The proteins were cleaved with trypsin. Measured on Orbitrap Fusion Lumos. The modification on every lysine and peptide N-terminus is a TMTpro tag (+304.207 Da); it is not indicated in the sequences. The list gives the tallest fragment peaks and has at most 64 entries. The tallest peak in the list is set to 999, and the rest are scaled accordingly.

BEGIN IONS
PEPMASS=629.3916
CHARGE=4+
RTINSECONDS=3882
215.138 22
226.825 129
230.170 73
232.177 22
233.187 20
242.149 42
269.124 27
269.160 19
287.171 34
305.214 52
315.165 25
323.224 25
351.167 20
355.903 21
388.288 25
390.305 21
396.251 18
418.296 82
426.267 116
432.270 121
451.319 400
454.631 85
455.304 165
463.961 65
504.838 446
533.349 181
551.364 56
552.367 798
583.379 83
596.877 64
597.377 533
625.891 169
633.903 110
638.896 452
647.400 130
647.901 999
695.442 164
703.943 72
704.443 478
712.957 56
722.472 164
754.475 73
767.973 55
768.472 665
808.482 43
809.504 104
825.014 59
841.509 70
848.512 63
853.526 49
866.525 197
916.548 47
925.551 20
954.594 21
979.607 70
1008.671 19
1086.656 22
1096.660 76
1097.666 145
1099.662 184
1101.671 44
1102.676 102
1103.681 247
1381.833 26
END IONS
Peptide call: KTAVGQTIQIGSGITK, probability 0.99
Mods: only the fixed ones; Molecular formula: C93[13C]21H199N23[15N]6O32; Calculated monoisotopic mass: 2513.5363 Da; Intensity explained: 69%; Backbone bonds with an ion: 13 of 15; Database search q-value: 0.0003; Precursor neutral mass: 2513.537 Da; Order not shown by the fragments: K1-A3
Labelled peaks: 215.14 int. TI | 242.15 int. IQ | 305.21 tag ion | 315.17 int. IGSG | 396.25 y5-H2O(2+) | 451.32 y1 | 455.30 b3(2+) | 504.84 b4(2+) | 533.35 b5(2+) | 552.37 y2 | 597.38 b6(2+) | 638.90 b7-H2O(2+) | 647.90 b7(2+) | 695.44 b8-H2O(2+) | 704.44 b8(2+) | 722.47 y4 | 768.47 b9(2+) | 809.50 y5 | 825.01 b10(2+) | 848.51 y6-H2O | 853.53 b11(2+) | 866.53 y6 | 916.55 b13-H2O(2+) | 925.55 b13(2+) | 979.61 y7 | 1008.67 b4